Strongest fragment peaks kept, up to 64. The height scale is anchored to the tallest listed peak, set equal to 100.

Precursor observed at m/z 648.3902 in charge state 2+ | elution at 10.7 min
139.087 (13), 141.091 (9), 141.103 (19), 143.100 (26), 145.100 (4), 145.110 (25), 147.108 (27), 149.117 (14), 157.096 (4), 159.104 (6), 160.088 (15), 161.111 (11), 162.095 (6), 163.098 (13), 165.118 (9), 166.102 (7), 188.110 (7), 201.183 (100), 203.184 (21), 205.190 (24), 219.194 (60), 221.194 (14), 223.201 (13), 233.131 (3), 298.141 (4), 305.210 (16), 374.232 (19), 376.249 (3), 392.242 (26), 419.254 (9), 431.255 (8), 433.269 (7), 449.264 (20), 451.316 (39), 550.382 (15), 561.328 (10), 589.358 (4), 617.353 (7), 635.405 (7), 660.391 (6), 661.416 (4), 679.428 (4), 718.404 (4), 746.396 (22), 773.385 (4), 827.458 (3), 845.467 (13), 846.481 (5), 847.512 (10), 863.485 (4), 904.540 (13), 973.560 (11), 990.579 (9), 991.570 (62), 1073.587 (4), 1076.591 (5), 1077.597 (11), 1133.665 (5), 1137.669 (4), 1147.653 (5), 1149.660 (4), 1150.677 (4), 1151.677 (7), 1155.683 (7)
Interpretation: [iTRAQ8plex]-SGPAEVK[iTRAQ8plex]
Chance of being right: 0.99
Competing matches: nothing close
Modified residues: an iTRAQ 8-plex tag on the N-terminus and an iTRAQ 8-plex tag on K7 | Calculated mass: 1294.7706 Da | Matched intensity: 24% | Cleavages seen: 5 of 6 | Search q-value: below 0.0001 | Observed mass: 1294.766 Da
Annotation:
internal PAE: 298.14
tag ion: 305.21
b1: 392.24
b2-H2O: 431.26
b2: 449.26
y1: 451.32
y2: 550.38
a4: 589.36
b4: 617.35
y3-H2O: 661.42
y3: 679.43
a5: 718.40
b5: 746.40
b6-H2O: 827.46
b6: 845.47
y5: 847.51
y6: 904.54

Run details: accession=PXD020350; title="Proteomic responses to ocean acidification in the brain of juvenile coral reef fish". This one is from Acanthochromis polyacanthus. Experimental condition: material: whole brain; time: juvenile, 5 weeks old; extract: protein, tryptic peptides, SCX fractionated; mixed channels: control and elevated CO2 (short-term, long-term, inter-generational) for sensitive and tolerant parental phenotypes. Proteins were subjected to digestion with trypsin. Spectra were acquired on Q Exactive HF.